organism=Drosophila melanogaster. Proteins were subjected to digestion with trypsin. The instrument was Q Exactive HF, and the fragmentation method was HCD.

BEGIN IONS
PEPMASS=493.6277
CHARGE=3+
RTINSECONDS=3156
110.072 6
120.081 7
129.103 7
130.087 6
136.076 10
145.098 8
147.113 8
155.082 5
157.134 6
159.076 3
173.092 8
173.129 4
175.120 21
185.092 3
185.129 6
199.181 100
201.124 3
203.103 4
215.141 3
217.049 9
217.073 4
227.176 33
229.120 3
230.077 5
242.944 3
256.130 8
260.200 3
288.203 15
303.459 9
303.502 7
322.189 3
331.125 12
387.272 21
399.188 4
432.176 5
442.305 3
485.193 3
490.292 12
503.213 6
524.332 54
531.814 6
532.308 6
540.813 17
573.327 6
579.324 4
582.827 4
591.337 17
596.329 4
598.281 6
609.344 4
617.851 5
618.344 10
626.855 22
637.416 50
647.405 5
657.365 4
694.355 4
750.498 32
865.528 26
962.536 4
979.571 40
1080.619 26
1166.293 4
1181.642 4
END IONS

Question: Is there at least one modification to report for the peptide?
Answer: No, nothing to report.

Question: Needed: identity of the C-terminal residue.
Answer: Arginine (R).

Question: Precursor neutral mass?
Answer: Result 1477.861 Da; calc: (m/z − 1.00728) × 3.

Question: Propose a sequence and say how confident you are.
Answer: LLATTNDILHVIR
How sure: 99%

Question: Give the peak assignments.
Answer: y1 175.12; y2 288.20; y3 387.27; y4 524.33; y5 637.42; y6 750.50; y7 865.53; y8 979.57; y8^2 490.29; y9 1080.62; y9^2 540.81; y10^2 591.34; y11^2 626.86; b2 227.18; y8-NH3 962.54; y10-NH3^2 582.83; y11-H2O^2 617.85; y11-NH3^2 618.34; a2 199.18; AT-CO internal 145.10; AT-H2O internal 155.08; LA-CO internal 157.13; AT internal 173.09; TT-H2O internal 185.09; LA internal 185.13; DI-CO internal 201.12; TT internal 203.10; DI internal 229.12; ND internal 230.08; TND internal 331.13; TTND internal 432.18; imm(H) 110.07

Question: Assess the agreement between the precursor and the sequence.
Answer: m/z calculated: 493.6278. Resulting error: -0.3 ppm.

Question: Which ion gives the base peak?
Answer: Ion: a2. m/z: 199.181. Corresponds to the first 2 residues (LL), charge 1+, minus CO.

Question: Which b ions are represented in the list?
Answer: b2.

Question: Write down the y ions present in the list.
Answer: y1, y2, y3, y4, y5, y6, y7, y8, y9, y10 and y11.